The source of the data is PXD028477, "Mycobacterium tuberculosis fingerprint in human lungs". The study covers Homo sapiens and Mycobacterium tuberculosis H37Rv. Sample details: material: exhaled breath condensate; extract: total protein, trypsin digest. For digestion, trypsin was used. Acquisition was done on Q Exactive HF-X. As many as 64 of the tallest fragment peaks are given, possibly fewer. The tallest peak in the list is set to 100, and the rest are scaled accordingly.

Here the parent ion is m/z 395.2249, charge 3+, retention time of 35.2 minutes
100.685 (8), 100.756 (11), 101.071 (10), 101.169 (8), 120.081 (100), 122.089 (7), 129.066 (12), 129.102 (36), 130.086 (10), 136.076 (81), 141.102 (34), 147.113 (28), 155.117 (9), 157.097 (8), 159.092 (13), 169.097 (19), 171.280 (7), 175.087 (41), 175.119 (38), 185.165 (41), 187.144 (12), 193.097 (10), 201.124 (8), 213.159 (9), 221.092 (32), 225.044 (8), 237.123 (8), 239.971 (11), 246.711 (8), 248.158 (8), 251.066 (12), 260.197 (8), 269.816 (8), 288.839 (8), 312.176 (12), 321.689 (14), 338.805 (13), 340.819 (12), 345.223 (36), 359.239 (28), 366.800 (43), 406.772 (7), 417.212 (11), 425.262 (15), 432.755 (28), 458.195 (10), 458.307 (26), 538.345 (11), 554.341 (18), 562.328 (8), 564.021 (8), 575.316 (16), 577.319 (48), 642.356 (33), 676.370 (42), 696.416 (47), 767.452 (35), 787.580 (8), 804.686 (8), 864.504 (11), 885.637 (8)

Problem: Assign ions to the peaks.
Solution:
m/z 175.12: y1 +R
m/z 312.18: y2 +H
m/z 425.26: y3 +L
m/z 538.35: y4 +L
m/z 696.42: y6 +SA
m/z 767.45: y7 +A
m/z 864.50: y8 +P
m/z 432.76: y8^2
m/z 288.84: y8^3
m/z 221.09: b2 +YG
m/z 417.21: b4 +VP
m/z 193.10: a2
m/z 136.08: Y immonium

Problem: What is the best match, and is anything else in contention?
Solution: YGVPASALLHR
Estimated confidence: 0.99